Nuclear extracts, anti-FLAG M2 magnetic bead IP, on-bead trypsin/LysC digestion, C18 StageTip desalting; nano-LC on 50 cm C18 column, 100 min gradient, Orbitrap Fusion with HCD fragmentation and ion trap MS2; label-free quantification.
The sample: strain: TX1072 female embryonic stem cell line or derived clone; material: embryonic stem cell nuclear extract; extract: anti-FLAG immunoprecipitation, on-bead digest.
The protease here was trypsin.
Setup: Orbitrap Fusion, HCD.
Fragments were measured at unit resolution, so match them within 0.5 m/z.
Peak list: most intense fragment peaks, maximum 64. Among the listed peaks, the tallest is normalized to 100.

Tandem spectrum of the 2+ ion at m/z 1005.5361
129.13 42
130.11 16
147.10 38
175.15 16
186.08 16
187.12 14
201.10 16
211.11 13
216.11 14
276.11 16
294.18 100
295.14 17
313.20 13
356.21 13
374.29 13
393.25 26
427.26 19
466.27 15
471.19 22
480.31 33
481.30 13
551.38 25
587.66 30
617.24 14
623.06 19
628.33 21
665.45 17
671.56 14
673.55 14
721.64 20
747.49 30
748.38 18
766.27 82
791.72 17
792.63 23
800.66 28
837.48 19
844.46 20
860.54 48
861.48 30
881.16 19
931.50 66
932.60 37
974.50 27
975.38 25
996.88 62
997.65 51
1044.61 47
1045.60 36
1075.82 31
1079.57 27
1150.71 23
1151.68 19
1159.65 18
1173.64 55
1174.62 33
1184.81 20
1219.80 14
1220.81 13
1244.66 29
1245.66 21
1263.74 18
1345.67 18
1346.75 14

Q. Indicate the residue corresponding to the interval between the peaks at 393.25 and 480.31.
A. The difference is 87.06, which corresponds to serine (S), residue mass 87.03.

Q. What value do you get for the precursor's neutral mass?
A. 2009.058 Da [(m/z − 1.00728) × 2].

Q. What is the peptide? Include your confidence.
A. ARNEYLLALEATNASVFK
Confidence: very high

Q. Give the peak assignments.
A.
129.13 y1-H2O
147.10 y1
211.11 b2-NH3
276.11 y2-H2O
294.18 y2
393.25 y3
471.19 b4
480.31 y4
481.30 y4 isotope
551.38 y5
617.24 b5-NH3
665.45 y6
673.55 b12^2+
747.49 b6
766.27 y7
837.48 y8
860.54 b7
861.48 b7 isotope
931.50 b8
932.60 b8 isotope
996.88 precursor-H2O^2+
1044.61 b9
1045.60 b9 isotope
1079.57 y10
1150.71 y11
1151.68 y11 isotope
1173.64 b10
1174.62 b10 isotope
1244.66 b11
1263.74 y12
1345.67 b12
1346.75 b12 isotope

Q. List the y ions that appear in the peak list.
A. y1, y2, y3, y4, y5, y6, y7, y8, y10, y11 and y12.

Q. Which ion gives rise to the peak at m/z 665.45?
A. The ion at m/z 665.45 is y6, corresponding to the last 6 residues (NASVFK), charge 1+.